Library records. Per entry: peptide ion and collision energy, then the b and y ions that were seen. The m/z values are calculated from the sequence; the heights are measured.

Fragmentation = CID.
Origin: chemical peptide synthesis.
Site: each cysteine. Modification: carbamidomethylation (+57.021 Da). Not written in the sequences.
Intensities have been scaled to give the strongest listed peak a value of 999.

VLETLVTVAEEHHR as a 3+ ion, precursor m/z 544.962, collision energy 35
175.119	8	y1
213.160	374	b2
225.122	1	y3(2+)
289.643	6	y4(2+)
312.178	26	y2
342.202	65	b3
354.165	6	y5(2+)
389.683	21	y6(2+)
439.217	44	y7(2+)
443.250	37	b4
449.237	10	y3
489.741	147	y8(2+)
539.275	281	y9(2+)
556.334	56	b5
578.279	19	y4
595.817	222	y10(2+)
646.341	999	y11(2+)
655.403	24	b6
661.354	2	b12(2+)
707.322	21	y5
729.883	7	b13(2+)
756.450	3	b7
767.405	714	y13(2+)
778.359	26	y6
855.519	3	b8
877.427	16	y7
926.556	3	b9
978.475	6	y8
1055.598	1	b10

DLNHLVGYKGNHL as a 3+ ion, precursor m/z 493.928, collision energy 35
192.106	1	y3(2+)
229.118	152	b2
269.161	43	y2
284.664	69	y5(2+)
297.156	5	b5(2+)
343.161	67	b3
346.690	51	b6(2+)
366.195	34	y6(2+)
375.201	16	b7(2+)
383.204	21	y3
394.706	100	y7(2+)
440.225	214	y4
444.240	333	y8(2+)
480.220	73	b4
500.782	32	y9(2+)
520.780	1	b9(2+)
549.291	15	b10(2+)
568.320	92	y5
569.312	452	y10(2+)
593.304	150	b5
606.312	148	b11(2+)
626.333	863	y11(2+)
674.841	999	b12(2+)
682.875	35	y12(2+)
692.373	147	b6
731.383	35	y6
749.394	79	b7
788.405	133	y7
887.473	63	y8
912.457	102	b8
1000.557	37	y9
1040.552	1	b9
1097.574	1	b10
1211.617	2	b11

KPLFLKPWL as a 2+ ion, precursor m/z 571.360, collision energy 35
226.155	139	b2
272.168	4	y4(2+)
300.199	20	b5(2+)
318.181	54	y2
339.239	79	b3
364.247	8	b6(2+)
402.244	12	y6(2+)
415.234	404	y3
486.307	158	b4
505.813	999	b8(2+)
507.313	664	y8(2+)
543.329	500	y4
599.392	414	b5
656.413	143	y5
727.487	344	b6
803.481	347	y6
824.539	48	b7
916.565	320	y7
1010.619	61	b8
1013.618	457	y8

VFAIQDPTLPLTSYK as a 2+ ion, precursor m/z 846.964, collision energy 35
247.144	47	b2
310.176	19	y2
318.181	180	b3
397.208	57	y3
411.242	4	y7(2+)
431.265	159	b4
498.256	54	y4
510.292	6	y9(2+)
559.324	128	b5
567.806	3	y10(2+)
611.340	19	y5
631.835	57	y11(2+)
674.351	323	b6
688.377	111	y12(2+)
708.393	737	y6
723.896	180	y13(2+)
771.404	11	b7
797.430	28	y14(2+)
821.477	72	y7
872.451	55	b8
922.524	34	y8
985.535	377	b9
1019.577	999	y9
1082.588	5	b10
1134.604	749	y10
1195.672	44	b11
1262.663	579	y11
1296.720	60	b12
1375.747	76	y12
1383.752	22	b13
1446.784	43	y13
1546.815	19	b14
1593.852	1	y14

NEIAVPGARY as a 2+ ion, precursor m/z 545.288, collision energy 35
182.081	27	y1
244.093	109	b2
282.150	2	y5(2+)
338.182	41	y2
357.177	203	b3
367.203	3	y7(2+)
409.219	8	y3
423.745	26	y8(2+)
428.214	219	b4
454.751	127	b9(2+)
466.241	21	y4
488.267	7	y9(2+)
527.282	656	b5
563.294	999	y5
624.335	13	b6
662.362	197	y6
681.357	4	b7
733.399	313	y7
752.394	12	b8
846.483	108	y8
908.495	26	b9
975.526	1	y9

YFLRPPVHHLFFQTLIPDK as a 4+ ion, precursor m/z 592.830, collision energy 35
180.100	2	y3(2+)
236.642	28	y4(2+)
262.140	28	y2
290.666	7	b4(2+)
293.184	8	y5(2+)
311.139	92	b2
337.524	11	b8(3+)
339.192	12	b5(2+)
359.193	257	y3
383.210	38	b9(3+)
424.223	29	b3
437.253	43	b7(2+)
472.277	372	y4
481.271	87	y8(2+)
499.273	84	y12(3+)
505.782	85	b8(2+)
518.950	182	b12(3+)
532.296	66	y13(3+)
554.805	595	y9(2+)
561.637	604	b13(3+)
564.647	413	y14(3+)
574.312	999	b9(2+)
580.324	300	b4
585.361	258	y5
611.348	57	y10(2+)
630.854	96	b10(2+)
649.032	29	y16(3+)
686.408	410	y6
686.726	410	y17(3+)
703.060	66	b17(3+)
704.388	190	b11(2+)
735.749	104	y18(3+)
741.402	73	b18(3+)
748.406	71	y12(2+)
774.430	292	b6
777.922	228	b12(2+)
797.941	57	y13(2+)
814.467	93	y7
841.951	117	b13(2+)
846.467	37	y14(2+)
873.498	24	b7
892.475	129	b14(2+)
949.017	64	b15(2+)
961.535	16	y8
973.044	17	y16(2+)
1010.557	27	b8
1029.586	4	y17(2+)
1108.604	2	y9
1111.599	3	b18(2+)
1147.616	2	b9

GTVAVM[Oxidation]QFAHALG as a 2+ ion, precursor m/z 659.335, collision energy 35
189.123	1	y2
258.145	3	b3
260.160	12	y3
308.166	1	y6(2+)
329.182	11	b4
372.195	1	y7(2+)
397.219	27	y4
428.250	14	b5
445.713	1	y8(2+)
468.257	15	y5
495.247	5	y9(2+)
529.758	122	b10(2+)
565.277	999	b11(2+)
575.286	12	b6
580.300	32	y11(2+)
615.325	37	y6
621.819	436	b12(2+)
630.824	6	y12(2+)
703.344	14	b7
743.383	17	y7
850.413	17	b8
890.419	50	y8
921.450	20	b9
989.487	27	y9
1058.509	13	b10
1060.524	22	y10
1129.546	170	b11
1159.593	1	y11

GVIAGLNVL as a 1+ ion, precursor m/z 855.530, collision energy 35
270.181	6	b3
341.218	14	b4
345.213	17	y3
398.240	50	b5
458.297	16	y4
511.324	204	b6
515.319	53	y5
586.356	106	y6
625.367	245	b7
699.440	139	y7
724.435	999	b8

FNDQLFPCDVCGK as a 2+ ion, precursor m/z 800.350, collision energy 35
262.119	10	b2
364.165	29	y3
369.649	1	y6(2+)
377.146	18	b3
418.175	2	y7(2+)
463.233	24	y4
505.204	27	b4
548.252	1	y9(2+)
578.260	18	y5
612.281	10	y10(2+)
618.288	112	b5
669.794	11	y11(2+)
726.816	4	y12(2+)
738.291	24	y6
765.357	278	b6
835.344	999	y7
862.409	5	b7
982.412	395	y8
1022.440	7	b8
1095.496	75	y9
1137.467	14	b9
1223.555	16	y10
1236.535	26	b10
1338.582	26	y11
1396.566	17	b11
1452.625	1	y12
1453.588	5	b12

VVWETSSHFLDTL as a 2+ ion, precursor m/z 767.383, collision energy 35
233.150	32	y2
348.177	62	y3
373.198	1	y6(2+)
385.223	7	b3
460.230	1	y8(2+)
461.261	10	y4
463.722	1	b8(2+)
514.266	19	b4
537.256	7	b9(2+)
593.798	30	b10(2+)
608.329	31	y5
615.314	20	b5
651.312	95	b11(2+)
668.314	126	y11(2+)
701.836	999	b12(2+)
702.346	999	b6
717.849	8	y12(2+)
745.388	27	y6
789.378	7	b7
832.420	18	y7
919.452	43	y8
926.437	41	b8
1020.500	44	y9
1073.505	62	b9
1149.542	24	y10
1186.589	469	b10
1301.616	245	b11
1335.622	34	y11
1402.664	16	b12
1434.690	1	y12